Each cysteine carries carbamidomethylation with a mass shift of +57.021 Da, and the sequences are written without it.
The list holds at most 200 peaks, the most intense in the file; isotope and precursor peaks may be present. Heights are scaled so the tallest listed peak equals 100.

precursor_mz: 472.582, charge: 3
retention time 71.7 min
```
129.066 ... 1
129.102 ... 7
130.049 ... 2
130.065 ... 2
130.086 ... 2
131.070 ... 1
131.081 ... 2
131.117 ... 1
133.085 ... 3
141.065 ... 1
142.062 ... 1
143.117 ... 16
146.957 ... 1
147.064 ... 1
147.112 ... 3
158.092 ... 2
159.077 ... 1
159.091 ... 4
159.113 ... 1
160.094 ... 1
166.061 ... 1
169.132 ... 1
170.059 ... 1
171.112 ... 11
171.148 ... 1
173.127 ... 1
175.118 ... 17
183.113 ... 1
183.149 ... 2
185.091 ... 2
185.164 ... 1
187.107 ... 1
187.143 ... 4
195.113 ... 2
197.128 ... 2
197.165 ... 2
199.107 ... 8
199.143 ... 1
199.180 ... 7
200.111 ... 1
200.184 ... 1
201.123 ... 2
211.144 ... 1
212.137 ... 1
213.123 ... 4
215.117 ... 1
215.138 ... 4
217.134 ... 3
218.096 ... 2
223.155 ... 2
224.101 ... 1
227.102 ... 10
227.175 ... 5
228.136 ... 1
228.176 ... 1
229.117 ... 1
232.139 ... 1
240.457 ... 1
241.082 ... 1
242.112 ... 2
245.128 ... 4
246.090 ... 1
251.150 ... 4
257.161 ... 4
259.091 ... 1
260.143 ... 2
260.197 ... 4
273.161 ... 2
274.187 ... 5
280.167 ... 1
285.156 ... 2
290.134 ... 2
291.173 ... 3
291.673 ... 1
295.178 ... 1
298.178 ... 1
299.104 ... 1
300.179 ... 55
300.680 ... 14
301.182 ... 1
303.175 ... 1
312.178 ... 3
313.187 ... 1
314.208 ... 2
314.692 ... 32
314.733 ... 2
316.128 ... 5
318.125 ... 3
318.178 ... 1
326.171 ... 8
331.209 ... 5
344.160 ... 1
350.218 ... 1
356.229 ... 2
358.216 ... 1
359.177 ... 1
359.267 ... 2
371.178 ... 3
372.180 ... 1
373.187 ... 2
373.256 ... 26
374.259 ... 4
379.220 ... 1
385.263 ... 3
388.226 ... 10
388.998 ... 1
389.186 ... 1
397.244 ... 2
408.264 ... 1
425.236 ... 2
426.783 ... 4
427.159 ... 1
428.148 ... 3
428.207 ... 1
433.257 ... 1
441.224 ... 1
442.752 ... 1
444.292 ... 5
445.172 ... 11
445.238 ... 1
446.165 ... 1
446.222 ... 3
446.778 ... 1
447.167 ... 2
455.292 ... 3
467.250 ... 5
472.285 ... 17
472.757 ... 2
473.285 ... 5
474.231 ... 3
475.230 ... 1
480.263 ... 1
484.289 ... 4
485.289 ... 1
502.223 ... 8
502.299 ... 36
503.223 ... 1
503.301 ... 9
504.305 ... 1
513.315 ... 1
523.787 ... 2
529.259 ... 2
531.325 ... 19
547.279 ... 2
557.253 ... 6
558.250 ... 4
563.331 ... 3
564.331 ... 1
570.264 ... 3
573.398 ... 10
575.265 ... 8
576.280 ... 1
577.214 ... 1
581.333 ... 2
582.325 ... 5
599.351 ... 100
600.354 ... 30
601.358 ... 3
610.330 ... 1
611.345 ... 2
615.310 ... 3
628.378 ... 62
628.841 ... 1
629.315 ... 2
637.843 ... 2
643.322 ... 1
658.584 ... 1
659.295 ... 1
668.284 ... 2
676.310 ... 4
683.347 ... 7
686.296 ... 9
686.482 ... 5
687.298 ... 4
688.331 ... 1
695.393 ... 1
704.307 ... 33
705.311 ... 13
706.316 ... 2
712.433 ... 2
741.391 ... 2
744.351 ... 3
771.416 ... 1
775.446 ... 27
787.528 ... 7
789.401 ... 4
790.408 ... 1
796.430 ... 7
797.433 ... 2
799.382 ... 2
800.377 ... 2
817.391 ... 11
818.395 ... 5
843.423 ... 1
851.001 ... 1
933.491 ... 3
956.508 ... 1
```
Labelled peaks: 158.092 y1-NH3+ | 159.091 W immonium | 160.094 W immonium 13C | 171.148 int VV-CO | 175.118 y1+ | 183.149 int LP-CO | 199.107 int PE-CO | 199.143 int VV | 200.111 int PE-CO 13C | 201.123 int EV-CO | 211.144 int LP | 227.102 int PE | 229.117 int EV | 241.082 int EE-H2O | 257.161 y2-NH3+ | 259.091 int EE | 260.143 b2+ | 274.187 y2+ | 290.134 int MW-CO | 291.173 y5-H2O++ | 291.673 y5-H2O++ 13C | 300.179 y5++ | 300.680 y5++ 13C | 301.182 y5++ 13C2 | 316.128 int WE | 318.125 int MW | 326.171 int PEV | 356.229 y3-NH3+ | 373.256 y3+ | 374.259 y3+ 13C | 425.236 int PEVV | 427.159 int WEE-H2O | 428.207 b3-H2O+ | 445.172 int WEE | 446.222 b3+ | 447.167 int MWE | 484.289 y4-H2O+ | 485.289 y4-H2O+ 13C | 502.299 y4+ | 503.301 y4+ 13C | 504.305 y4+ 13C2 | 557.253 b4-H2O+ | 575.265 b4+ | 582.325 y5-NH3+ | 599.351 y5+ | 600.354 y5+ 13C | 601.358 y5+ 13C2 | 676.310 a5+ | 686.296 b5-H2O+ | 687.298 b5-H2O+ 13C | 704.307 b5+ | 705.311 b5+ 13C | 706.316 b5+ 13C2 | 712.433 y6+ | 789.401 a6+ | 790.408 a6+ 13C | 799.382 b6-H2O+ | 817.391 b6+ | 818.395 b6+ 13C
Hits:
#1 KMWEELPEVVR (confidence 99%)
Elemental formula: C64H102N16O18S
Bonds covered: 9 of 10
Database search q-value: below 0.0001
Protein match: D-beta-hydroxybutyrate dehydrogenase, mitochondrial (BDH1, Q02338)
Protein positions: 259-269
Observed mass: 1414.724 Da
Order not shown by the fragments: K1-M2

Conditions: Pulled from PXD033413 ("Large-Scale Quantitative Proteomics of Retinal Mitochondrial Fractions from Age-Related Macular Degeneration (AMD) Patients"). Sample source (organism): Homo sapiens. Digestion was done with trypsin. Spectra from Orbitrap Fusion Lumos.